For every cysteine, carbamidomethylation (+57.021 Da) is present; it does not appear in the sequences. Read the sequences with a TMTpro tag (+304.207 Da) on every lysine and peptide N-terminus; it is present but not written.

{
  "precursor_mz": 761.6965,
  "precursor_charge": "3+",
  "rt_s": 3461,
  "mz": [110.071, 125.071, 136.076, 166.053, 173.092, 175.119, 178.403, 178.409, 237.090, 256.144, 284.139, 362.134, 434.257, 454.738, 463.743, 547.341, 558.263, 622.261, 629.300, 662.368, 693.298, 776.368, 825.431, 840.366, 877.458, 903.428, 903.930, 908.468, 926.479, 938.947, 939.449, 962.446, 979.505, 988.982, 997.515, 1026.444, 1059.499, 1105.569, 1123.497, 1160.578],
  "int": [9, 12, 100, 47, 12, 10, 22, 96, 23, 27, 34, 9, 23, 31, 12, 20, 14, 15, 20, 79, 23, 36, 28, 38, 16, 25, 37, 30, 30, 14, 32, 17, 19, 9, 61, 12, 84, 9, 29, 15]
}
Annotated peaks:
  136.076 immonium Y
  173.092 int(TA)
  175.119 y1
  256.144 int(PW-CO)
  284.139 int(PW)
  434.257 b1
  547.341 b2
  558.263 y5-CH4SO
  622.261 y5
  629.300 y6-CH4SO
  662.368 b3
  693.298 y6
  776.368 y7-CH4SO
  825.431 b4
  840.366 y7
  908.468 b5-H2O
  926.479 b5
  962.446 y8-CH4SO
  979.505 b6-H2O
  997.515 b6
  1026.444 y8
  1059.499 y9-CH4SO
  1123.497 y9
  1160.578 b7
What it could be:
- EIDYTAYPWFAGNM[Oxidation]ER	0.99
Chemical formula: C98[13C]7H148N22[15N]2O31S; Calculated mass: 2282.0639 Da; Precursor error: +1.7 ppm; Intensity explained: 66%; Backbone bonds with an ion: 12 of 15; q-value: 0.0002; Order not fixed by the main ion series: G12-E15

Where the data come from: Sample origin: Homo sapiens. Digestion was done with trypsin. MS/MS on Orbitrap Fusion Lumos, fragmentation by HCD.